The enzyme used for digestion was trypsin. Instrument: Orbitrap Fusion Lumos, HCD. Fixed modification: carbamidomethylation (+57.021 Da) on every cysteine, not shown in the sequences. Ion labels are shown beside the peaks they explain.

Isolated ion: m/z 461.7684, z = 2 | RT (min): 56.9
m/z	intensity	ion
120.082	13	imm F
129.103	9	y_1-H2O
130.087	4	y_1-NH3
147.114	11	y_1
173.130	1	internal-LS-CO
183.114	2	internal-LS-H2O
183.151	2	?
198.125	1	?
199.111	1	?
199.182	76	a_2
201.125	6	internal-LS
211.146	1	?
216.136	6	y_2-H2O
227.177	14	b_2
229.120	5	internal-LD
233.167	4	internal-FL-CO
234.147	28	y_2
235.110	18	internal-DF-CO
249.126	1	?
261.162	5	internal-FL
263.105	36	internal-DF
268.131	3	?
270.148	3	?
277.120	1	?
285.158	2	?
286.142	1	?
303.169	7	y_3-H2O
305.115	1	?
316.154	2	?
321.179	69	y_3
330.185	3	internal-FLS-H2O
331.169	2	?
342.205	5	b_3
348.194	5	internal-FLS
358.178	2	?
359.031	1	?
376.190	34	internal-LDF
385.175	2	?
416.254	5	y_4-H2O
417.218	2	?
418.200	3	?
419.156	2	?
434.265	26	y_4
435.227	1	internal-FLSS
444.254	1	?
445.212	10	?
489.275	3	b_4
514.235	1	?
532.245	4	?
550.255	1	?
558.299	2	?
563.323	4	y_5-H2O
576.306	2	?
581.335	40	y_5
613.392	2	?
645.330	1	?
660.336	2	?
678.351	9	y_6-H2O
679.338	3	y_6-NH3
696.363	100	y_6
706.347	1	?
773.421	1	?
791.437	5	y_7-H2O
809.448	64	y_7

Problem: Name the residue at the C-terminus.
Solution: Lysine [K].

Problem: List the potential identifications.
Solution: ILDFLSSK, high, 99%

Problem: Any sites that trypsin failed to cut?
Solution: There are none.

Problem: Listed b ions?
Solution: b2, b3 and b4.

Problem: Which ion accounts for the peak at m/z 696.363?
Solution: Ion y_6 is the peak at m/z 696.363: the last 6 residues (DFLSSK), charge 1+.